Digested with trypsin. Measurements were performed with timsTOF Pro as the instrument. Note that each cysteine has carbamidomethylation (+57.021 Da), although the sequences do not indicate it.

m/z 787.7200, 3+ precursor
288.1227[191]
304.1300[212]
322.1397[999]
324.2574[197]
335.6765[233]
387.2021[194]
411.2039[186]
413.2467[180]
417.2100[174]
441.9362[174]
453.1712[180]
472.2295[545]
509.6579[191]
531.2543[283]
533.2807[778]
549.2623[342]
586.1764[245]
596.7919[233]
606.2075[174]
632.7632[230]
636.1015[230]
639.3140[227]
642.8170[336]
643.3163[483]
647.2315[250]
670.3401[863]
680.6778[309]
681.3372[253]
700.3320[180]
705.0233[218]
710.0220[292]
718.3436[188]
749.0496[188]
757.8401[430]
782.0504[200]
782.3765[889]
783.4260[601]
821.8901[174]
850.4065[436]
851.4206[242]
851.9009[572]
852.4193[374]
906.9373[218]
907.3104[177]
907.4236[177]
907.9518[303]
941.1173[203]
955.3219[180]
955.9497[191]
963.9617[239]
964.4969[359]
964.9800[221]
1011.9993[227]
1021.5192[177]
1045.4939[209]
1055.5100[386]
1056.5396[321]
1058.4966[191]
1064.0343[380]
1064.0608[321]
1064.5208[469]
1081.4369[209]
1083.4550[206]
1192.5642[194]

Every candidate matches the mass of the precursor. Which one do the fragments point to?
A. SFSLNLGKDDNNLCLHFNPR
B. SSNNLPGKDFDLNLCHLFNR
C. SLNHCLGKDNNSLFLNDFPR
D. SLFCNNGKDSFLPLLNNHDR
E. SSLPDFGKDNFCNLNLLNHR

Candidate A, SFSLNLGKDDNNLCLHFNPR. Matched b and y ion counts: 17 for A, 2 for B, 2 for C, 0 for D and 1 for E.

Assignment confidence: 99%
Interpreted peaks: 304.1300 = b3-H2O, 322.1397 = b3, 335.6765 = y5²⁺, 417.2100 = b4-H2O, 472.2295 = y7²⁺, 531.2543 = b5-H2O, 533.2807 = y4, 549.2623 = b5, 642.8170 = y10²⁺, 643.3163 = y10²⁺+i, 670.3401 = y5, 680.6778 = y17³⁺, 700.3320 = y11²⁺, 757.8401 = y12²⁺, 782.0504 = precursor-NH3³⁺, 783.4260 = y6, 821.8901 = y13²⁺, 850.4065 = y14²⁺, 906.9373 = y15²⁺, 963.9617 = y16²⁺, 1011.9993 = y17-NH3²⁺, 1045.4939 = b18²⁺, 1055.5100 = y18-NH3²⁺, 1056.5396 = y8, 1064.0343 = y18²⁺